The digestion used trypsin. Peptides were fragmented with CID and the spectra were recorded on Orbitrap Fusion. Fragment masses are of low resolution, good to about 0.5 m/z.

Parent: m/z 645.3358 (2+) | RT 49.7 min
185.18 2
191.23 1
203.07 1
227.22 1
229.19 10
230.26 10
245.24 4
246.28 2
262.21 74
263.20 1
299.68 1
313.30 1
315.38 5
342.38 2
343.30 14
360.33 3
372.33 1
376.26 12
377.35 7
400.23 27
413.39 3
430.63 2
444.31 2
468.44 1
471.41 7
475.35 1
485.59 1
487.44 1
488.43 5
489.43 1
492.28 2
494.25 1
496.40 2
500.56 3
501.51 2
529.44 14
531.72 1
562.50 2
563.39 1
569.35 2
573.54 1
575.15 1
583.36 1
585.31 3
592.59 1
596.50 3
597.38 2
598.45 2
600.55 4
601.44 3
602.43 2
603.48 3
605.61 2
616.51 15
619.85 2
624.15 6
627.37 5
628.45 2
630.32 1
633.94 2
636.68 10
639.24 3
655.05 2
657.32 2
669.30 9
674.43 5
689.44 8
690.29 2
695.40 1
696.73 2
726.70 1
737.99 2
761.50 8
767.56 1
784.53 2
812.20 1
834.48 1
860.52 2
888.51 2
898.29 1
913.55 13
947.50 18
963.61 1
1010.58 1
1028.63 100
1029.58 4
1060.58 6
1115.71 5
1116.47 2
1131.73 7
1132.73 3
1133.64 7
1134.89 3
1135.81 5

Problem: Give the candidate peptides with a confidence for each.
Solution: [TMT6plex]-LWSPAEDSR - 0.99

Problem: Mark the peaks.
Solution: y_2 +SR at 262.21; y_6 at 674.43; y_7 +S at 761.50; y_8 +W at 947.50; b_1 +[TMT6plex]-L at 343.30; b_2 +W at 529.44; b_3 +S at 616.51; b_5 +PA at 784.53; b_6 +E at 913.55; b_7 +D at 1028.63; b_8 +S at 1115.71; y_2-NH3 at 245.24; y_3-NH3 at 360.33; y_4-H2O at 488.43; a_1 at 315.38; precursor-H2O²⁺ at 636.68; y_4-H2O iso1 at 489.43; b_7 iso1 at 1029.58

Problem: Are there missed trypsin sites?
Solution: No, none.